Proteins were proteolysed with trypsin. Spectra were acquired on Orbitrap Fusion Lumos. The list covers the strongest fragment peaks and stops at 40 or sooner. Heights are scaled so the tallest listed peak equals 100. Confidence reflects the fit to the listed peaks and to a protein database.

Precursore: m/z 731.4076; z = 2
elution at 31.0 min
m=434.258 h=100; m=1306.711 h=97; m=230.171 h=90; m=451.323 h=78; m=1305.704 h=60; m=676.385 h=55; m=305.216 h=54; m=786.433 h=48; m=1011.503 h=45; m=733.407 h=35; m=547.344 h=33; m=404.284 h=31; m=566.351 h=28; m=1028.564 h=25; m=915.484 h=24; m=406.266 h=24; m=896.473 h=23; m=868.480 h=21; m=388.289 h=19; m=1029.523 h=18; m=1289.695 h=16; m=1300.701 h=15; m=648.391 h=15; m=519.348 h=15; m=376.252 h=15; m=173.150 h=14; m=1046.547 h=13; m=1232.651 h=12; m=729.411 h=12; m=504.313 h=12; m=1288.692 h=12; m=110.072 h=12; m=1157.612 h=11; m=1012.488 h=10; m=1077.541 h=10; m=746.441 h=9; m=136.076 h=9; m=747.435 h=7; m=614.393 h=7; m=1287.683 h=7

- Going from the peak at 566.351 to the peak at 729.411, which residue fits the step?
  The step is 163.060; tyrosine (Y) has residue mass 163.063 and matches it.

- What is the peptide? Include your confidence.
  {"[TMTpro]-ELEGYDK[TMTpro]": "confident, 99%"}

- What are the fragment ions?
  y1	451.323
y2	566.351
y3	729.411
y4	786.433
y5	915.484
y6	1028.564
b1	434.258
b2	547.344
b3	676.385
b4	733.407
b5	896.473
b6	1011.503
a1	406.266
a2	519.348
a3	648.391
a5	868.480
imm. Y	136.076
cleaved tag	305.216

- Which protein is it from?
  Leucine-rich repeat-containing protein 57 (Lrrc57, Q9D1G5), residues 220 to 226.